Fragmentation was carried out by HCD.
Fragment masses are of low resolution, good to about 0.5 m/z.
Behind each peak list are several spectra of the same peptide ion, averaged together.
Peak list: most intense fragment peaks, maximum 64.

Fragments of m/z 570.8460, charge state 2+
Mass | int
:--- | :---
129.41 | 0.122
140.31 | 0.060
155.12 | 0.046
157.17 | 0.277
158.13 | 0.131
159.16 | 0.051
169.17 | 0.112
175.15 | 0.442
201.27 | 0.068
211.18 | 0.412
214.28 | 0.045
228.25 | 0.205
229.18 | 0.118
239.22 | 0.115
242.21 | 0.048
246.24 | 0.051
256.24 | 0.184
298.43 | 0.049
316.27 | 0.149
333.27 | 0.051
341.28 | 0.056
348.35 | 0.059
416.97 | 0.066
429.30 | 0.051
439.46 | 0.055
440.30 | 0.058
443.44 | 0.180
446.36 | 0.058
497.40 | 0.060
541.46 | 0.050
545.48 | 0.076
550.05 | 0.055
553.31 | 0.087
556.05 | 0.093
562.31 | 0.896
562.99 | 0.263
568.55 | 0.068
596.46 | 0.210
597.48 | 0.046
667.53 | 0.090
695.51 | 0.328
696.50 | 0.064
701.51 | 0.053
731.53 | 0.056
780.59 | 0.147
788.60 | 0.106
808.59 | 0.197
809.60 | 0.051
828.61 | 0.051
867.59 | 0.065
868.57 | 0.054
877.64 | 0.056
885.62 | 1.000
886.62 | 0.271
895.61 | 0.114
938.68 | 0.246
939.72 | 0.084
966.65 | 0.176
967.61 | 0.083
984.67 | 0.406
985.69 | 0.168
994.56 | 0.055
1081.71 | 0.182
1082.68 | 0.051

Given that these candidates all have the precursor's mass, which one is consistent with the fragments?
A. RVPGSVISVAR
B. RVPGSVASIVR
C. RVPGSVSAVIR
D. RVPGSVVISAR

Candidate D. b and y ions matched: 14 for A, 14 for B, 12 for C and 19 for D.

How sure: near certain, 99%
Explained peaks: y9 (885.62); p-H2O²⁺ (562.31); y1 (175.15); y10 (984.67); b7 (695.51); y1-H2O (157.17); y9+i (886.62); a10 (938.68); b6 (596.46); a2 or y2-H2O (228.25); b8 (808.59); b2 (256.24); y9²⁺ (443.44); b10 (966.65); y10+i (985.69); y3-NH3 (316.27); a8 (780.59); b2-NH3 (239.22); b9 (895.61); y8 (788.60); a7 (667.53); y5 (545.48); b7+i (696.50); b5 (497.40); y4 (446.36); y7 (731.53); b9-H2O (877.64); b8+i (809.60); y2 (246.24); y3 (333.27); y4-NH3 (429.30); b6+i (597.48)